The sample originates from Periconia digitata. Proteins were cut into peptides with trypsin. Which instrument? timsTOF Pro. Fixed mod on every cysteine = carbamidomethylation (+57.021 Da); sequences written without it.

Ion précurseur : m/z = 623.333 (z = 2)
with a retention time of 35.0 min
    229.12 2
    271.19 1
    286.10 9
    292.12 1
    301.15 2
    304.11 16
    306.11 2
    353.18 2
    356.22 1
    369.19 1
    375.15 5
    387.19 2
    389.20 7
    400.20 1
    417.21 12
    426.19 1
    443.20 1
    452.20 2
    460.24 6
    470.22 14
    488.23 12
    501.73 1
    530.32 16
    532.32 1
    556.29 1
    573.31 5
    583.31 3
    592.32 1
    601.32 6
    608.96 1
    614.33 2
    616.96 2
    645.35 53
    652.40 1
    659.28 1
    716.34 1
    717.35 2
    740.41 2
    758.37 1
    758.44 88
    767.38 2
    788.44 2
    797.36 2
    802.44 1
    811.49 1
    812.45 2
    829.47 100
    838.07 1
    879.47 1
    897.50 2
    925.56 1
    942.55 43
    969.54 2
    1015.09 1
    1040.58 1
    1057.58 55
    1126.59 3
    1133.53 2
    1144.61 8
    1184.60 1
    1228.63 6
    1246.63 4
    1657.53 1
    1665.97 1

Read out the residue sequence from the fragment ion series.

The neutral mass calculated from the precursor m/z 623.333 and charge 2+ is 1244.651 Da.

From a start of water plus a proton (19.018), the y ions read from the C-terminal end:
y? 530.32: +511.30 = unidentified residues
y? 645.35: +115.03 = D
y? 758.44: +113.09 = L/I
y? 829.47: +71.03 = A
y? 942.55: +113.08 = L/I
y? 1057.58: +115.03 = D
y? 1144.61: +87.03 = S
Final y -> MH+: 101.05 = T

Reading the b ions from the N-terminus, with a proton (1.007) as the start:
b? 304.11: +303.10 = unidentified residues
b? 488.23: +184.12 = possibly A + L/I (order not shown)
b? 601.32: +113.09 = L/I
b? 716.34: +115.02 = D
End of the b ladder to MH+ - H2O: 511.31 = unidentified residues

So far the sequence reads TSDLALD[511.30 Da], with masses in place of the unread parts. Each L may be isoleucine.

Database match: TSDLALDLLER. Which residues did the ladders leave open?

- LLER: calculated 511.312, observed 511.30
Calculated mass 1244.661 Da; observed 1244.651 Da.

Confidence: 99%
Interpreted peaks: y4+ = 530.32, y5+ = 645.35, y6+ = 758.44, y7+ = 829.47, y8+ = 942.55, y9+ = 1057.58, y10+ = 1144.61, b3+ = 304.11, b5+ = 488.23, b6+ = 601.32, b7+ = 716.34, y7-NH3+ = 812.45, y10-H2O+ = 1126.59, b3-H2O+ = 286.10, b5-H2O+ = 470.22, b6-H2O+ = 583.31, a5+ = 460.24, parent-H2O++ = 614.33, int. DL = 229.12, int. LLE = 356.22, int. SDLA = 387.19